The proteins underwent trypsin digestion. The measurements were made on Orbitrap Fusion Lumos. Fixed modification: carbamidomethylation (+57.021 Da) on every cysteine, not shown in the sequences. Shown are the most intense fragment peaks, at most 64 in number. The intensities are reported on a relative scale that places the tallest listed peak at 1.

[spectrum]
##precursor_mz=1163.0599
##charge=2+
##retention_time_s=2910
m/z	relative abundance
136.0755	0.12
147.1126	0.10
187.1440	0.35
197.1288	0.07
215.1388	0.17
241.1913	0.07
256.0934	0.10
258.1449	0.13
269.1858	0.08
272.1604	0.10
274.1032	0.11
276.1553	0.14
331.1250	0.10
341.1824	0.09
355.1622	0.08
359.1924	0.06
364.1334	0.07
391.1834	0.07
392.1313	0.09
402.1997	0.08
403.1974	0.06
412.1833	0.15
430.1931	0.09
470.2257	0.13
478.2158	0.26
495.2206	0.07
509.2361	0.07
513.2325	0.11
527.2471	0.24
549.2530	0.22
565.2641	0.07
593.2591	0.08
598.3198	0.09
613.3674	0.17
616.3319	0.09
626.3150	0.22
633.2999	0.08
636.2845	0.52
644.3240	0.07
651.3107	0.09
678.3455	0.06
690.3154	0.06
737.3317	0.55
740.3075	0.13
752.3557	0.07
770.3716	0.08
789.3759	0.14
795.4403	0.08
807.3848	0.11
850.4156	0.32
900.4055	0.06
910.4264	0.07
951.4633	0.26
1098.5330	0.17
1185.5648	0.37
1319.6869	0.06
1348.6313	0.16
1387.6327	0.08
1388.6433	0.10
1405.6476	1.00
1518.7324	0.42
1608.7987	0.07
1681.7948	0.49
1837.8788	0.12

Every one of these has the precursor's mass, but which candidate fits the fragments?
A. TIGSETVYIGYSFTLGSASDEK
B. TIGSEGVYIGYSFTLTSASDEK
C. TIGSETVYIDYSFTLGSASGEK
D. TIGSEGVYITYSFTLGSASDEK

B (TIGSEGVYIGYSFTLTSASDEK).

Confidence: 0.99
Fragment ions: 147.1126 -> y1, 276.1553 -> y2, 391.1834 -> y3, 478.2158 -> y4, 549.2530 -> y5, 636.2845 -> y6, 737.3317 -> y7, 850.4156 -> y8, 951.4633 -> y9, 1098.5330 -> y10, 1185.5648 -> y11, 1348.6313 -> y12, 1405.6476 -> y13, 1518.7324 -> y14, 1681.7948 -> y15, 1837.8788 -> y17, 215.1388 -> b2, 272.1604 -> b3, 359.1924 -> b4, 644.3240 -> b7, 807.3848 -> b8, 258.1449 -> y2-18, 1387.6327 -> y13-18, 197.1288 -> b2-18, 341.1824 -> b4-18, 470.2257 -> b5-18, 527.2471 -> b6-18, 626.3150 -> b7-18, 789.3759 -> b8-18, 187.1440 -> a2, 616.3319 -> a7, 256.0934 -> int(GSE-18), 274.1032 -> int(GSE), 331.1250 -> int(GSEG), 136.0755 -> imm Y, 1388.6433 -> y13-18 isotope